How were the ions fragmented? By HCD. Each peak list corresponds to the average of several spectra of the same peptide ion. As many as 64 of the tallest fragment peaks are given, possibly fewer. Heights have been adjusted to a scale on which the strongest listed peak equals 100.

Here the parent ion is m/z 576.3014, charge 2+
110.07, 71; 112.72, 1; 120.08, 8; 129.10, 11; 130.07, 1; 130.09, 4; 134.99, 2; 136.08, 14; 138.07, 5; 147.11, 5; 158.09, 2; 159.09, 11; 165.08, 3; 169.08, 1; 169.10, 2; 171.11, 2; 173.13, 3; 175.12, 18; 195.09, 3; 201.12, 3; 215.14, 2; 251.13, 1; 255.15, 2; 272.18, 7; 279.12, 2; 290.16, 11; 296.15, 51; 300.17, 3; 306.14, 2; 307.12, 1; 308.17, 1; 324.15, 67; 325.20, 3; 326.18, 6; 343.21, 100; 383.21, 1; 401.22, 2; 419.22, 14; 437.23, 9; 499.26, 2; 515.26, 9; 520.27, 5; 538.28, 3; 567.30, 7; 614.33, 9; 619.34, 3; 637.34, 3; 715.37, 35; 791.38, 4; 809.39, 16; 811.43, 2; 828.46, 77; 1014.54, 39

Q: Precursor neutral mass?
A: M = (m/z − 1.00728) × 2 = 1150.588 Da.

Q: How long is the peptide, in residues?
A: The peptide has 10 residues.

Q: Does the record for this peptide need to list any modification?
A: No.

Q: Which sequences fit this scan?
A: HWLTVGDPAR
Assignment confidence: 0.99
Other candidates: none found

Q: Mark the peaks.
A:
mz,ion
110.07,immonium H
158.09,y1-NH3
159.09,immonium W
169.10,internal PA
173.13,internal TV-CO
175.12,y1
201.12,internal TV
215.14,internal LT
272.18,internal WL-CO
296.15,a2
300.17,internal WL
306.14,b2-H2O
324.15,b2
325.20,y3-H2O
326.18,y3-NH3
343.21,y3
383.21,internal WLT-H2O
401.22,internal WLT
419.22,b3-H2O
437.23,b3
499.26,y9-NH3++
515.26,y5
520.27,b4-H2O
538.28,b4
567.30,parent-H2O++
614.33,y6
619.34,b5-H2O
637.34,b5
715.37,y7
791.38,b7-H2O
809.39,b7
811.43,y8-NH3
828.46,y8
1014.54,y9

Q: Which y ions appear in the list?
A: y1, y3, y5, y6, y7, y8 and y9.

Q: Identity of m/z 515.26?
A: The ion y5 gives the peak at m/z 515.26; it corresponds to the last 5 residues (GDPAR), charge 1+.

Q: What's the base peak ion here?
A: At m/z 343.21: y3, corresponding to the last 3 residues (PAR), charge 1+.

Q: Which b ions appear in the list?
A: b2, b3, b4, b5 and b7.